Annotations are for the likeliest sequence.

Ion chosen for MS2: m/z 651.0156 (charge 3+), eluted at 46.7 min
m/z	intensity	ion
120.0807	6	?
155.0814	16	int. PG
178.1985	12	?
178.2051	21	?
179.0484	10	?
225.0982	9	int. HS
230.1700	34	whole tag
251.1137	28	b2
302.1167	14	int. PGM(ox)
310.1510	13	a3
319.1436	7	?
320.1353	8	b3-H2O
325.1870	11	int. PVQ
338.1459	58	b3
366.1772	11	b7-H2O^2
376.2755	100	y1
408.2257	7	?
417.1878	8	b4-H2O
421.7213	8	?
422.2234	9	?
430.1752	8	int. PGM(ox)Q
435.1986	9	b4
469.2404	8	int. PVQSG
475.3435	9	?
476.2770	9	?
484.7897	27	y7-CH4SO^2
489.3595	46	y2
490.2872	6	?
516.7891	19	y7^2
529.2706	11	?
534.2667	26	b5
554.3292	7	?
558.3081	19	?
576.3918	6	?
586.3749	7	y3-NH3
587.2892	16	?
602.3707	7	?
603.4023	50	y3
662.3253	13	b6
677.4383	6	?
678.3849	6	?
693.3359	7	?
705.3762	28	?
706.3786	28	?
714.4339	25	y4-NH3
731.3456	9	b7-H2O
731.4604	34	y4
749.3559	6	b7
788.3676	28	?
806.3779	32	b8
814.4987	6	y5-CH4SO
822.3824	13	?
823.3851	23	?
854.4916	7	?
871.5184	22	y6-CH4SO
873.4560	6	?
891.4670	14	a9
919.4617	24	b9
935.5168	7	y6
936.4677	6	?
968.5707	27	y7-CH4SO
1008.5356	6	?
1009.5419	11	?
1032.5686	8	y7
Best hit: (ac)-AHSPVQSGLPGM(ox)QNLK(tmt), probability 0.99
Molecular formula: C81[13C]4H140N23[15N]O26S | Monoisotopic mass: 1950.0196 Da | Precursor error: +2.8 ppm | Bond coverage: 13 of 15 | Protein: Serine/threonine-protein kinase 24 (Stk24, Q99KH8) | Location: 2-17 | Neutral mass: 1950.025 Da
Further peaks fit a co-eluting peptide: (tmt)-QAEFHVDESTTVK(tmt)/3 at m/z 650.35, with y2 = 475.3435, b3 = 558.3081, y3 = 576.3918, y4 = 677.4383, b4 = 705.3762, y7 = 1008.5356

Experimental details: Taxonomy: Mus musculus. Liver lysed in 8 M urea/TEAB, digested with LysC and trypsin, TMT 10-plex labelled, basic pH reverse-phase fractionation into 24 fractions, each run 2 h on Easy nLC 1200 with Orbitrap Fusion Lumos, HCD MS2. Conditions of this sample: run type: fraction series; material: liver; genotype: Hlcs floxed; time: 24 h fasted; tmt mix: eGFP-injected control and iCre-injected Hlcs liver knockout; fraction: 16. Enzyme: trypsin. Fragment spectra were generated by HCD and measured on Orbitrap Fusion Lumos.